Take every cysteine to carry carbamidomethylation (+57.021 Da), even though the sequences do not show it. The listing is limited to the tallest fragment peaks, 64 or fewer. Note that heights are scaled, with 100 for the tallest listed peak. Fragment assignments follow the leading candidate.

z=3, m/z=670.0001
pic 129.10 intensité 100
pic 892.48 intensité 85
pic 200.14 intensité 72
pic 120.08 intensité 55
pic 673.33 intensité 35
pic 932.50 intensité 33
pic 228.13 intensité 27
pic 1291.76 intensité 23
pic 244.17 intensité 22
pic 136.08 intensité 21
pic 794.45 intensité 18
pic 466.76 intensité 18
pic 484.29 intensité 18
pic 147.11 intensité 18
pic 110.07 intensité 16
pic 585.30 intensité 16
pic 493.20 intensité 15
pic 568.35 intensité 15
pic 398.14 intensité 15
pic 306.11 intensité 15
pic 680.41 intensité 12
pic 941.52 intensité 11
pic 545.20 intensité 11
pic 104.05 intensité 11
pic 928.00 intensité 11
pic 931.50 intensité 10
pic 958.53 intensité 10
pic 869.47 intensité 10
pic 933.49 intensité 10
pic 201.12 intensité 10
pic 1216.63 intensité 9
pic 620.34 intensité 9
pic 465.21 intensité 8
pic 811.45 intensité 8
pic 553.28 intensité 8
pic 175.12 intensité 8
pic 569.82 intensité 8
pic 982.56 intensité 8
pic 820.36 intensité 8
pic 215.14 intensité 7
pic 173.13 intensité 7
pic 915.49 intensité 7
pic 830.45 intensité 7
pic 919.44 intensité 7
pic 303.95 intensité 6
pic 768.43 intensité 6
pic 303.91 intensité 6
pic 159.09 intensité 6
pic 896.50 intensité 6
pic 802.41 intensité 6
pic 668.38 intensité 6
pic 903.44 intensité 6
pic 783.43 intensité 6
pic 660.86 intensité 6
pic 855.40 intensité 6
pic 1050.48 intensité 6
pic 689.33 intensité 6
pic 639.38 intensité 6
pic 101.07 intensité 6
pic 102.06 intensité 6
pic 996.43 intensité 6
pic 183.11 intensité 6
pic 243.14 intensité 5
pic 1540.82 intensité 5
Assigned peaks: y1-H2O at 129.10, immonium F at 120.08, y5 at 673.33, immonium Y at 136.08, y1 at 147.11, immonium H at 110.07, immonium M at 104.05, b7 at 811.45, b9++ at 553.28, y7 at 903.44, y8 at 1050.48, immonium E at 102.06
Best match: GKHFELVFM[+15.9949]VMPEHYK
Confidence: 0.55
Alternatives: GKHFELVFMVM[+15.9949]PEHYK (0.30)
The fragments leave the site open.
Measured neutral mass: 2006.978 Da

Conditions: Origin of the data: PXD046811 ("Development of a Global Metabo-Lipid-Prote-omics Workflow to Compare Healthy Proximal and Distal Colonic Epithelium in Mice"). Origin (species): Mus musculus. Recorded for this sample: genotype: wild type; health: healthy. Enzyme used for proteolysis: trypsin. MS/MS on Q Exactive HF-X, fragmentation by HCD.